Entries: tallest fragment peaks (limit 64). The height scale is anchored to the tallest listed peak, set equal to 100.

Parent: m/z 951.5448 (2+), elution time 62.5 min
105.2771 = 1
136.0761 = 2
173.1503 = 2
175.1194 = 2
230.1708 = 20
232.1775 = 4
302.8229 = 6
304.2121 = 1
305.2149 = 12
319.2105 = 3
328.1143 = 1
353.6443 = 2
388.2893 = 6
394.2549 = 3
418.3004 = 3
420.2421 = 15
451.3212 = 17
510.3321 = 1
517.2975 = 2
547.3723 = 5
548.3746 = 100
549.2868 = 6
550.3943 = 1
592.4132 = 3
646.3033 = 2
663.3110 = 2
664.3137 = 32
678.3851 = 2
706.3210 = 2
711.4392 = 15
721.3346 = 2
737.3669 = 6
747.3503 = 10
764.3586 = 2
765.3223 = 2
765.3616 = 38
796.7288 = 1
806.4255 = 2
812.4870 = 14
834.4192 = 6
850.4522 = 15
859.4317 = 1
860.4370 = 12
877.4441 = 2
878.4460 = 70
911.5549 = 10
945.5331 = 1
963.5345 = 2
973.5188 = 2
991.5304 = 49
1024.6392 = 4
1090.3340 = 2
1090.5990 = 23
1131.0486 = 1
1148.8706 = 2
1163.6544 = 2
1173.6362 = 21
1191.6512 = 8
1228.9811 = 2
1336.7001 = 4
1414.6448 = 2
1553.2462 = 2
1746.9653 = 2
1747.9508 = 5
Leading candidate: [+304.2071]-DEDTIIVTYPK[+304.2071]
Certainty: 0.99
Modified residues: a TMTpro tag on the N-terminus and a TMTpro tag on K11
Calculated monoisotopic mass: 1901.0643 Da
Error: +5.7 ppm
Cleavages seen: 10 of 10
Source protein: Sulfotransferase 2A8 (Sult2a8, Q8BGL3)
Precursor neutral mass: 1901.075 Da
Residues whose order the peaks leave open: none
Assigned peaks: Imm-Y at 136.0761, tag ion at 305.2149, b1 at 420.2421, y1 at 451.3212, y2 at 548.3746, b2 at 549.2868, b3-H2O at 646.3033, b3 at 664.3137, y3 at 711.4392, a4 at 737.3669, b4-H2O at 747.3503, b4 at 765.3616, y4 at 812.4870, a5 at 850.4522, b5-H2O at 860.4370, b5 at 878.4460, y5 at 911.5549, a6 at 963.5345, b6-H2O at 973.5188, b6 at 991.5304, y6 at 1024.6392, b7 at 1090.5990, a8 at 1163.6544, b8-H2O at 1173.6362, b8 at 1191.6512, b9-H2O at 1336.7001

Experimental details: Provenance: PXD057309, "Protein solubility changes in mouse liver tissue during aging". The sample originates from Mus musculus. Liver fractions run on short gels, in-gel trypsin digestion, TMT 18-plex labelling, pooled, basic pH reverse-phase offline fractionation, nano C18 acidic LC-MS/MS (90 min) in data-dependent HCD mode. Sample details: run type: fraction series; material: liver; fraction: 31. The sample was digested using trypsin. Fragmentation by HCD; spectra measured on Orbitrap Exploris 480.